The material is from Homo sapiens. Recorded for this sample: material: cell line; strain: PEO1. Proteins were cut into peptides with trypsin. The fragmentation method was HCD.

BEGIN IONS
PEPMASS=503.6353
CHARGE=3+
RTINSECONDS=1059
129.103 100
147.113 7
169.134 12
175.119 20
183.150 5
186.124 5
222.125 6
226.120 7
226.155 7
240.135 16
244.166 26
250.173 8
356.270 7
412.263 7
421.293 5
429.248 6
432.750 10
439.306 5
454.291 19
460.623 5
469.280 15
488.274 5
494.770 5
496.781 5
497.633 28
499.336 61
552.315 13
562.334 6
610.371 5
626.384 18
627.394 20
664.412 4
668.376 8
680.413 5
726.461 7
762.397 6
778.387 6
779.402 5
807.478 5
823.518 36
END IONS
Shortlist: {"EKKDGKPVQPVKR": 0.99}
Molecular formula: C66H117N21O19; Calculated mass: 1507.8835 Da; Precursor mass error: +0.4 ppm; Backbone bonds with an ion: 8 of 12; Species: Homo sapiens; Measured neutral mass: 1507.884 Da; Order taken from the database: D4-K6, P10-K12
Matched peaks: 175.119 (y1) | 499.336 (y4) | 250.173 (y4++) | 627.394 (y5) | 726.461 (y6) | 823.518 (y7) | 412.263 (y7++) | 562.334 (y10++) | 626.384 (y11++) | 460.623 (y12+++) | 610.371 (y5-NH3) | 240.135 (b2-H2O) | 668.376 (b6-H2O) | 432.750 (b8-H2O++) | 496.781 (b9-H2O++) | 497.633 (p-H2O+++) | 186.124 (int(GK)) | 226.120 (int(QP)) | 226.155 (int(KP)) | 429.248 (int(KKDG))